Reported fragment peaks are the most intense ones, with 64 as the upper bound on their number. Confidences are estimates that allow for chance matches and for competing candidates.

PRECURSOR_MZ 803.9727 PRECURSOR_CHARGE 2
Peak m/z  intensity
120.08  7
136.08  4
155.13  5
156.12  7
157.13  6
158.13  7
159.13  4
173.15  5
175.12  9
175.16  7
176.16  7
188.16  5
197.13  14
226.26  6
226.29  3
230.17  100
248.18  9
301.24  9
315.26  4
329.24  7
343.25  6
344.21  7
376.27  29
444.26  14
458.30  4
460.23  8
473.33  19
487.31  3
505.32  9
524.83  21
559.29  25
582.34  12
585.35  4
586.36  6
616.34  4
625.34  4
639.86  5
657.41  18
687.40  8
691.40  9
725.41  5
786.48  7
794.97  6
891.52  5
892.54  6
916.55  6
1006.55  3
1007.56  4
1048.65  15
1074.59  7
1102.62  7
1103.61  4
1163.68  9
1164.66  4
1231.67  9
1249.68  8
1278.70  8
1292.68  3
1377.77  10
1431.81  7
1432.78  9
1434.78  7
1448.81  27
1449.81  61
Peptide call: (+229.16)-VDDK(+229.16)WEK(+229.16) (confidence 0.99)
Theoretical neutral mass: 1605.9335 Da
Error: -1.6 ppm
Intensity explained: 46%
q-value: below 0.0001
From protein: Vacuolar protein sorting-associated protein 35 (VPS35, Q96QK1)
Residues: 549-555
Organism: Homo sapiens
Neutral mass: 1605.931 Da
Stretches of unproven order: none
Ions assigned: {"intact tag": 230.17, "a1": 301.24, "b1": 329.24, "y1": 376.27, "b2": 444.26, "y2-H2O": 487.31, "y2": 505.32, "y4^2": 524.83, "b3": 559.29, "y5^2": 582.34, "b6^2": 616.34, "y6^2": 639.86, "y3": 691.40, "precursor-H2O^2": 794.97, "b4": 916.55, "y4": 1048.65, "b5": 1102.62, "y5": 1163.68, "b6": 1231.67, "y6": 1278.70}

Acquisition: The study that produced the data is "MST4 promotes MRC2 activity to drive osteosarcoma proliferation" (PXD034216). Source organism: Homo sapiens. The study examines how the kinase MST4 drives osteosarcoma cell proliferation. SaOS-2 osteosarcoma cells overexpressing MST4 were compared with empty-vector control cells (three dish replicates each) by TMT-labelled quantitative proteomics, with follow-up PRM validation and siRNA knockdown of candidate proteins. Conditions of this sample: strain: SaOS-2; material: osteosarcoma cells; tmt mix: MST4 overexpression and empty vector control, three replicates each. enzyme=trypsin. Acquired on Orbitrap Fusion with HCD.